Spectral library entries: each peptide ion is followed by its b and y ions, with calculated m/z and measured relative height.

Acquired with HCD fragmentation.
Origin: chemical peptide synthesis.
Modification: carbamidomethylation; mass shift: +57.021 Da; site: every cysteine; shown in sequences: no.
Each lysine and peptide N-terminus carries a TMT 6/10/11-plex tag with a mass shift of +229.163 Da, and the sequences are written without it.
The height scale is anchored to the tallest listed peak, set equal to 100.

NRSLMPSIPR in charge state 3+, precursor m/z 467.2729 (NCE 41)
175.119, 44 [y1]
250.661, 30 [b2²⁺]
272.172, 38 [y2]
285.174, 14 [y5²⁺]
294.177, 22 [b3²⁺]
344.213, 9 [b1]
350.719, 20 [b4²⁺]
385.256, 9 [y3]
416.239, 31 [b5²⁺]
464.765, 15 [b6²⁺]
472.288, 38 [y4]
500.314, 3 [b2]
508.281, 35 [b7²⁺]
528.803, 2 [y9²⁺]
564.823, 2 [b8²⁺]
569.341, 100 [y5]
587.346, 3 [b3]
700.381, 18 [y6]
813.465, 8 [y7]
831.471, 10 [b5]
900.497, 13 [y8]
1015.556, 10 [b7]

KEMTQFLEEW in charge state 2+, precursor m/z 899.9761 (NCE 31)
205.097, 7 [y1]
334.140, 3 [y2]
538.812, 45 [b5²⁺]
576.266, 1 [y4]
587.428, 3 [b1]
612.347, 82 [b6²⁺]
668.889, 63 [b7²⁺]
716.471, 5 [b2]
723.335, 2 [y5]
733.410, 100 [b8²⁺]
797.931, 81 [b9²⁺]
847.511, 5 [b3]
948.559, 5 [b4]
1076.617, 17 [b5]
1223.686, 18 [b6]
1336.770, 13 [b7]
1465.812, 12 [b8]
1594.855, 4 [b9]

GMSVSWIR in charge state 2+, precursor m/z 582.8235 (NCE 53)
175.119, 98 [y1]
287.192, 44 [b1]
288.203, 12 [y2]
418.232, 48 [b2]
474.282, 4 [y3]
505.264, 100 [b3]
561.314, 4 [y4]
604.333, 34 [b4]
660.383, 1 [y5]
691.365, 20 [b5]
747.415, 2 [y6]

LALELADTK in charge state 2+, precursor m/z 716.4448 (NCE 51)
343.254, 100 [b1]
376.276, 17 [y1]
414.291, 92 [b2]
477.323, 27 [y2]
527.375, 32 [b3]
592.350, 4 [y3]
656.418, 32 [b4]
663.387, 4 [y4]
769.502, 4 [b5]
776.472, 1 [y5]
955.566, 1 [b7]

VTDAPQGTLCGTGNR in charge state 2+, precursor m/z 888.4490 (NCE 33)
175.119, 8 [y1]
329.239, 33 [b1]
346.183, 2 [y3]
430.286, 11 [b2]
447.231, 2 [y4]
504.252, 5 [y5]
545.313, 100 [b3]
580.777, 3 [y11²⁺]
616.350, 30 [b4]
664.283, 3 [y6]
713.403, 2 [b5]
777.367, 3 [y7]
841.462, 6 [b6]
878.415, 2 [y8]
898.483, 3 [b7]
935.436, 6 [y9]
999.531, 4 [b8]
1063.495, 3 [y10]
1112.615, 3 [b9]
1160.548, 26 [y11]
1231.585, 41 [y12]
1272.646, 2 [b10]
1346.612, 5 [y13]
1430.715, 1 [b12]
1447.659, 12 [y14]
1601.779, 2 [b14]

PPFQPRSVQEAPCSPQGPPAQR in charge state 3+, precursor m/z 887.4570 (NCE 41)
175.119, 38 [y1]
568.320, 44 [y5]
571.344, 24 [b3]
625.342, 44 [y6]
698.383, 48 [b10²⁺]
699.403, 83 [b4]
733.901, 40 [b11²⁺]
753.400, 17 [y7]
850.453, 55 [y8]
862.443, 22 [b13²⁺]
905.959, 28 [b14²⁺]
937.485, 23 [y9]
981.484, 24 [y18²⁺]
1047.025, 16 [b17²⁺]
1097.516, 16 [y10]
1167.574, 40 [y21²⁺]
1194.568, 100 [y11]
1243.626, 47 [b21²⁺]
1265.606, 61 [y12]
1394.648, 16 [y13]

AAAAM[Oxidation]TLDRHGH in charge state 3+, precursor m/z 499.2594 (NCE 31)
156.077, 91 [y1]
213.098, 40 [y2]
253.633, 30 [y4²⁺]
301.207, 5 [b1]
311.146, 5 [y5²⁺]
350.157, 11 [y3]
367.688, 11 [y6²⁺]
372.244, 11 [b2]
418.212, 16 [y7²⁺]
443.282, 43 [b3]
491.730, 9 [y8²⁺]
506.258, 12 [y4]
514.319, 100 [b4]
527.248, 2 [y9²⁺]
562.767, 1 [y10²⁺]
573.811, 25 [b9²⁺]
598.285, 2 [y11²⁺]
621.285, 56 [y5]
642.340, 28 [b10²⁺]
661.354, 15 [b5]
670.851, 91 [b11²⁺]
734.369, 31 [y6]
762.402, 11 [b6]
835.417, 33 [y7]
982.452, 2 [y8]
990.513, 7 [b8]

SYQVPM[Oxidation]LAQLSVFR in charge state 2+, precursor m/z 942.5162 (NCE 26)
175.119, 10 [y1]
317.202, 16 [b1]
322.187, 4 [y2]
421.256, 2 [y3]
480.266, 15 [b2]
508.288, 5 [y4]
608.324, 39 [b3]
621.372, 3 [y5]
707.393, 100 [b4]
749.430, 4 [y6]
784.419, 2 [y13²⁺]
804.445, 2 [b5]
820.468, 6 [y7]
951.481, 3 [b6]
1135.602, 4 [b8]
1177.640, 53 [y10]
1263.661, 3 [b9]
1276.708, 8 [y11]
1404.767, 5 [y12]
1567.830, 4 [y13]
1709.913, 2 [b13]

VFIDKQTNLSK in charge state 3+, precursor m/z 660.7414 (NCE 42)
329.239, 97 [b1]
376.276, 100 [y1]
463.308, 57 [y2]
476.307, 59 [b2]
531.342, 7 [b5²⁺]
576.392, 18 [y3]
589.391, 24 [b3]
595.371, 18 [b6²⁺]
638.903, 41 [y7²⁺]
690.435, 20 [y4]
696.417, 10 [y8²⁺]
702.916, 14 [b8²⁺]
704.418, 70 [b4]
791.482, 32 [y5]
826.493, 22 [y10²⁺]
919.541, 17 [y6]